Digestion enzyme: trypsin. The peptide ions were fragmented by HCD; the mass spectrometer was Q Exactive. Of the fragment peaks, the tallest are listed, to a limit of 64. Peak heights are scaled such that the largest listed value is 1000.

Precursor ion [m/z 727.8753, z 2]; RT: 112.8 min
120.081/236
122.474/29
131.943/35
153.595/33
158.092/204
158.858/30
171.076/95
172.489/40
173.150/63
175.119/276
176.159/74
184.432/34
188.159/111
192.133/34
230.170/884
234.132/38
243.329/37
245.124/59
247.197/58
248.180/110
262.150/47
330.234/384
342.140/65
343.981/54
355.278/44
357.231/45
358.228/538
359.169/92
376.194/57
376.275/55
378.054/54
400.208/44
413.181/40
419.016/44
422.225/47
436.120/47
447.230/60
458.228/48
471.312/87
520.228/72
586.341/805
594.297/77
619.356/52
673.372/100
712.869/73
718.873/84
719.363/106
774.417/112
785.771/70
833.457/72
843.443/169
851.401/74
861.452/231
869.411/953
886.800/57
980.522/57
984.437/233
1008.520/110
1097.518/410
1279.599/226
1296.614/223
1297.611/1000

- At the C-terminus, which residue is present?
  The residue is arginine (R).

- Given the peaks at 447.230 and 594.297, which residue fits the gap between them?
  The step is 147.067; phenylalanine (F) has residue mass 147.068 and matches it.

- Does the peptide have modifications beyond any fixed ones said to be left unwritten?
  Yes (a TMT 6/10/11-plex tag on the N-terminus).

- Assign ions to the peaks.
  m/z 120.081: immonium F
m/z 158.092: y1-NH3+
m/z 175.119: y1+
m/z 230.170: whole tag
m/z 245.124: y2-NH3+
m/z 262.150: y2+
m/z 330.234: a1+
m/z 358.228: b1+
m/z 359.169: y3-NH3+
m/z 376.194: y3+
m/z 447.230: y4+
m/z 471.312: b2+
m/z 586.341: b3+
m/z 594.297: y5+
m/z 673.372: b4+
m/z 718.873: precursor-H2O++
m/z 719.363: precursor-NH3++
m/z 774.417: b5+
m/z 833.457: a6+
m/z 843.443: b6-H2O+
m/z 851.401: y8-H2O+
m/z 861.452: b6+
m/z 869.411: y8+
m/z 980.522: a7+
m/z 984.437: y9+
m/z 1008.520: b7+
m/z 1097.518: y10+

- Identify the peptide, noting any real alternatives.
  {"(tmt)-QLDSTSFANSR": "secure, 99%"}

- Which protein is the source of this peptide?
  Fatty acid synthase (FASN, P49327), residues 1714 to 1724.

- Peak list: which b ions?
  b1, b2, b3, b4, b5, b6 and b7.